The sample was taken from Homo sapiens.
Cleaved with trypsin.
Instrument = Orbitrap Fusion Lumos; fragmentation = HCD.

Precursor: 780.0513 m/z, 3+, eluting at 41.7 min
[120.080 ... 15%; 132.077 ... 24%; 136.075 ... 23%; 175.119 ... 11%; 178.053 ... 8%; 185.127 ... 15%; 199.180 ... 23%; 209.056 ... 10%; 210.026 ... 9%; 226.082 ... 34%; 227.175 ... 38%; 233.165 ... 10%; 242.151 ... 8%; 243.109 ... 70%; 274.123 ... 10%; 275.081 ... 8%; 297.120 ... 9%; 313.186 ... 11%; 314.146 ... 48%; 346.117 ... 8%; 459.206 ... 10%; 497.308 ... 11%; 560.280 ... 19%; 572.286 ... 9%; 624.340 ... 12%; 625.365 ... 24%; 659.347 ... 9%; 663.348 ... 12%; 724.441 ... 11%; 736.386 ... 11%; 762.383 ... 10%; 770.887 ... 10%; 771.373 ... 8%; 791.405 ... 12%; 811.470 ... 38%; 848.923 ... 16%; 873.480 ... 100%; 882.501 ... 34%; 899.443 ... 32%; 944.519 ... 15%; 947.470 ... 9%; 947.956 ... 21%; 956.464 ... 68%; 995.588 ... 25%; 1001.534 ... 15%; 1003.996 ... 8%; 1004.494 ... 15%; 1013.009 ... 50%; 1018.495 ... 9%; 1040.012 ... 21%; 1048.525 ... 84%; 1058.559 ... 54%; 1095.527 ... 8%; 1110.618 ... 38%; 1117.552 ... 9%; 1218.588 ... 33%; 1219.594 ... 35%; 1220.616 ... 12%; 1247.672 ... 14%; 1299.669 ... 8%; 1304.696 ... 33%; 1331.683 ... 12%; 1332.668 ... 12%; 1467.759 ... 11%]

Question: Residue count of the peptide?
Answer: Number of residues: 21.

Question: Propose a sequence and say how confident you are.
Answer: NQALNTDNYGHDLASVQALQR[Label:13C(6)15N(4)]
Certainty: 99%
Next best: -

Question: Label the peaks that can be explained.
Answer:
m/z 1048.525: y19++
m/z 243.109: b2
m/z 956.464: y17++
m/z 1013.009: y18++
m/z 314.146: b3
m/z 1110.618: y10
m/z 811.470: y7
m/z 882.501: y8
m/z 226.082: b2-NH3
m/z 1304.696: y12
m/z 899.443: y16++
m/z 995.588: y9
m/z 625.365: y5
m/z 136.075: imm. Y
m/z 1040.012: y19-NH3++
m/z 848.923: y15++
m/z 185.127: y1
m/z 1004.494: y18-H2O++ isotope
m/z 1247.672: y11
m/z 791.405: y14++
m/z 624.340: y11++
m/z 724.441: y6
m/z 1467.759: y13
m/z 497.308: y4
m/z 313.186: y2
m/z 297.120: b3-NH3
m/z 1003.996: y18-H2O++
m/z 242.151: internal-LQ

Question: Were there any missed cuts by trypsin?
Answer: Zero missed sites.

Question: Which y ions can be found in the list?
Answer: y1, y2, y4, y5, y6, y7, y8, y9, y10, y11, y12, y13, y14, y15, y16, y17, y18 and y19.